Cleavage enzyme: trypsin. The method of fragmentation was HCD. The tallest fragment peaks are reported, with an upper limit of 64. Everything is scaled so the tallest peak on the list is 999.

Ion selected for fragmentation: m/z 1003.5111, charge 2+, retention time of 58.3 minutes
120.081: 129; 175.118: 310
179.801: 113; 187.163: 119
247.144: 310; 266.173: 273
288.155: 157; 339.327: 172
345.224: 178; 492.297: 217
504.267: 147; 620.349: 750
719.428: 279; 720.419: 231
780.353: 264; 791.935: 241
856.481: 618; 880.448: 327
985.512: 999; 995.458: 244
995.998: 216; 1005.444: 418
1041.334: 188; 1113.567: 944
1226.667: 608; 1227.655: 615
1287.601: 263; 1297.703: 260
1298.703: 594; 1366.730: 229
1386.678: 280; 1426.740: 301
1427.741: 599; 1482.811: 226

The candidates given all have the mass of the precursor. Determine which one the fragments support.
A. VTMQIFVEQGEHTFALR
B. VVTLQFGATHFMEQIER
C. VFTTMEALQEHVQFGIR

Which one? C, VFTTMEALQEHVQFGIR. Matched b and y ions per candidate: 1 for A, 1 for B and 16 for C.

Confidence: very high, 99%
Ion assignments: 120.081 immonium F, 175.118 y1, 247.144 b2, 345.224 y3, 492.297 y4, 620.349 y5, 719.428 y6, 780.353 b7, 856.481 y7, 880.448 y15++, 985.512 y8, 1113.567 y9, 1226.667 y10, 1287.601 b11, 1297.703 y11, 1386.678 b12, 1426.740 y12